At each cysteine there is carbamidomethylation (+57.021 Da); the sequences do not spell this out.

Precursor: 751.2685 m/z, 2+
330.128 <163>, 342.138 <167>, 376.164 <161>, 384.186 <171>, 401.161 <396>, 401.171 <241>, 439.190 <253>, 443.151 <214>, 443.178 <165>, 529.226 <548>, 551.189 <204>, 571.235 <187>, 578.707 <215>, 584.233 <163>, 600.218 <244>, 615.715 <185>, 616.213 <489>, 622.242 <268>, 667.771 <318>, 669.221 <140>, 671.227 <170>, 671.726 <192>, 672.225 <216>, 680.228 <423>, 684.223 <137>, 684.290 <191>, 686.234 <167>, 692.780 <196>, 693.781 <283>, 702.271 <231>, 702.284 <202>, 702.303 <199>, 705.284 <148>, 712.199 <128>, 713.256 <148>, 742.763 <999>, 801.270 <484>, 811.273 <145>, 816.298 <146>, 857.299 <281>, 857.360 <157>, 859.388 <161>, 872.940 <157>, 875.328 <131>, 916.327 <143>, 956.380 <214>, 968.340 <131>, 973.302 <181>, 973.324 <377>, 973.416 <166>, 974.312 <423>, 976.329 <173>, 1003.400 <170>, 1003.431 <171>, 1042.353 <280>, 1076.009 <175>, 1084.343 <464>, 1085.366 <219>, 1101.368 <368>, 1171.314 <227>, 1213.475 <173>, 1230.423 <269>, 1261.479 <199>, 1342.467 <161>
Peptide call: AAEEQGDDQDS(+79.97)EK
Confidence in the match: confident
PTMs: phosphorylation on S11
Monoisotopic mass: 1500.5253 Da
Precursor error: -1.9 ppm
Explained intensity: 46%
Neutral mass: 1500.522 Da
Stretches of unproven order: G6-D7, Q9-D10, S11-K13
Fragment ions:
* 330.128 = int(AEE)
* 401.171 = b_4
* 443.151 = y_3
* 529.226 = b_5
* 551.189 = y_9^2
* 615.715 = y_10^2
* 669.221 = y_5-NH3
* 671.227 = y_11-H2O^2
* 671.726 = y_11-NH3^2
* 672.225 = y_11-NH3^2 M+1
* 680.228 = y_11^2
* 686.234 = y_5
* 702.284 = precursor-H3PO4^2
* 742.763 = precursor-NH3^2
* 801.270 = y_6
* 816.298 = b_8
* 875.328 = y_8-H3PO4
* 973.324 = y_8
* 1003.400 = y_9-H3PO4
* 1042.353 = b_10-NH3
* 1084.343 = y_9-NH3
* 1101.368 = y_9
* 1230.423 = y_10
* 1261.479 = y_11-H3PO4

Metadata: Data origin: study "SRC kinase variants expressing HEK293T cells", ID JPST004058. Taxon: Homo sapiens. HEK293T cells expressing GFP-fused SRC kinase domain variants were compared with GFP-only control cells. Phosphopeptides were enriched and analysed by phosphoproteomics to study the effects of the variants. Recorded for this sample: strain: HEK293T; material: cell lysate; extract: TiO2 phosphopeptide enrichment. The protease here was trypsin.